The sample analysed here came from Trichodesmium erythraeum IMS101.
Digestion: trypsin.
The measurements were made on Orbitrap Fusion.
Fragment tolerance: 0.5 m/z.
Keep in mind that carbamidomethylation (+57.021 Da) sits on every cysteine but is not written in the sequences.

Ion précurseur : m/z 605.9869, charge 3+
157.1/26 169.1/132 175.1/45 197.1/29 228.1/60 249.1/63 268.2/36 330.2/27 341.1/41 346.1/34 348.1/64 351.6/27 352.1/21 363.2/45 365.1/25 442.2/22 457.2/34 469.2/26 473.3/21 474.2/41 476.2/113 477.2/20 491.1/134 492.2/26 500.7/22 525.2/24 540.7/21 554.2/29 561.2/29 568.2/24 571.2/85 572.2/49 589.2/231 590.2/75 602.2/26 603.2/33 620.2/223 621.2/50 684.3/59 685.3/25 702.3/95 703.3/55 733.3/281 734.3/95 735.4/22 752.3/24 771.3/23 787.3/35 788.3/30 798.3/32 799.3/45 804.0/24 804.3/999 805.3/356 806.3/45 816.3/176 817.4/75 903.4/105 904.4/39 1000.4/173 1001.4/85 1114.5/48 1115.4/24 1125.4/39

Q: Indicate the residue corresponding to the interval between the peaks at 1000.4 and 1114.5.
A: Subtraction gives 114.1, which matches the residue mass of asparagine (N) (114.0).

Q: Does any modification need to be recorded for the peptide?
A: Yes. Reportable: oxidation on M1.

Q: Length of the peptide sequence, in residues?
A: A total of 16 residues.

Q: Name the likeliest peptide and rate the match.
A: M(ox)TVQLINPVAIEQGMR
Est. probability: 99%

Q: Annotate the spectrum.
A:
  175.1 y1
  363.2 y3
  491.1 y4
  620.2 y5
  733.3 y6
  804.3 y7
  903.4 y8
  1000.4 y9
  500.7 y9++
  1114.5 y10
  249.1 b2
  348.1 b3
  476.2 b4
  589.2 b5
  702.3 b6
  816.3 b7
  457.2 b8++
  346.1 y3-NH3
  474.2 y4-NH3
  602.2 y5-H2O
  603.2 y5-NH3
  787.3 y7-NH3
  330.2 b3-H2O
  571.2 b5-H2O
  684.3 b6-H2O
  798.3 b7-H2O
  799.3 b7-NH3
  477.2 b4 M+1
  492.2 y4 M+1
  590.2 b5 M+1
  621.2 y5 M+1
  703.3 b6 M+1
  734.3 y6 M+1
  805.3 y7 M+1
  817.4 b7 M+1
  904.4 y8 M+1
  1001.4 y9 M+1
  1115.4 y10 M+1

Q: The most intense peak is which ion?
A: The ion y7 gives the peak at m/z 804.3; it corresponds to the last 7 residues (AIEQGMR), charge 1+.

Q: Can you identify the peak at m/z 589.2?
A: The identity of the m/z 589.2 peak is b5: the first 5 residues (MTVQL), charge 1+.